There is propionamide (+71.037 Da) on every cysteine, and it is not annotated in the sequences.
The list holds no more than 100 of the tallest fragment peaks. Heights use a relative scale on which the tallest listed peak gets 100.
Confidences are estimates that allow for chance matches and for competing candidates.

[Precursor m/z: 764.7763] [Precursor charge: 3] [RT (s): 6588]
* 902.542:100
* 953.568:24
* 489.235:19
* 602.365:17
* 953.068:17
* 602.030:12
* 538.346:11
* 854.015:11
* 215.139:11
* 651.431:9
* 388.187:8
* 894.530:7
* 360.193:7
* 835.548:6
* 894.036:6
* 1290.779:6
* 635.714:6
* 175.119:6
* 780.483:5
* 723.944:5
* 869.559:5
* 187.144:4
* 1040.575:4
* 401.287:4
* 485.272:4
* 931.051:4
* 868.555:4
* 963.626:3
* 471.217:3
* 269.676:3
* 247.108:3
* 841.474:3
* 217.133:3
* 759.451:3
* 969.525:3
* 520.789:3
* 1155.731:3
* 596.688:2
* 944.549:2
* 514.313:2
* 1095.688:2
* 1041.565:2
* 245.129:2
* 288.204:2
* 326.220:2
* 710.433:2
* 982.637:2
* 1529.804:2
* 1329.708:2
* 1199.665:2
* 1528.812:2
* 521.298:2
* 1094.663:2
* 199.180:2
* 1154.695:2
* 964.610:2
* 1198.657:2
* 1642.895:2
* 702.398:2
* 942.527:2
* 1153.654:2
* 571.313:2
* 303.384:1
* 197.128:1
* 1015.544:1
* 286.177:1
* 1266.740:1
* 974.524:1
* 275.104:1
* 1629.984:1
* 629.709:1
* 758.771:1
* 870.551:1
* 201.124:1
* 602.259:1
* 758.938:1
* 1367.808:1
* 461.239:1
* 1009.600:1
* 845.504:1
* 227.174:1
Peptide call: [-18.0106]-EYITPFIRPVMQALLHIIR (fair, 75%)
Measured neutral mass: 2291.307 Da
Matched peaks: 175.119: y1, 187.144: internal IT-CO, 197.128: internal PV, 199.180: internal LL-CO, 215.139: internal IT, 217.133: internal PF-CO, 227.174: internal LL, 245.129: internal PF, 247.108: a2, 269.676: y4²⁺, 275.104: b2, 288.204: y2, 326.220: y5²⁺, 360.193: a3, 388.187: b3, 401.287: y3, 461.239: a4, 471.217: b4-H2O, 489.235: b4, 514.313: internal PFIR, 538.346: y4, 635.714: y16³⁺, 651.431: y5, 710.433: internal PFIRPV, 723.944: y12²⁺, 758.771: prec-H2O³⁺, 780.483: y13²⁺, 835.548: y7, 845.504: y14-NH3²⁺, 854.015: y14²⁺, 894.036: y15-NH3²⁺, 894.530: y15-NH3²⁺+i, 902.542: y15²⁺, 944.549: y16-NH3²⁺, 953.068: y16²⁺, 953.568: y16²⁺+i, 963.626: y8, 1009.600: y17²⁺, 1094.663: y9, 1198.657: b10, 1199.665: b10+i, 1290.779: y11, 1329.708: b11, 1528.812: b13, 1529.804: b13+i

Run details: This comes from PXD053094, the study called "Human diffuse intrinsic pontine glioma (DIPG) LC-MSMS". The sample was prepared from Homo sapiens. Sample conditions: material: anti-Flag immunoprecipitate from whole-cell lysate; extract: Flag affinity pull-down, SDS-PAGE gel bands. The protease used was trypsin. The measurements used Q Exactive HF as the mass spectrometer and HCD for fragmentation.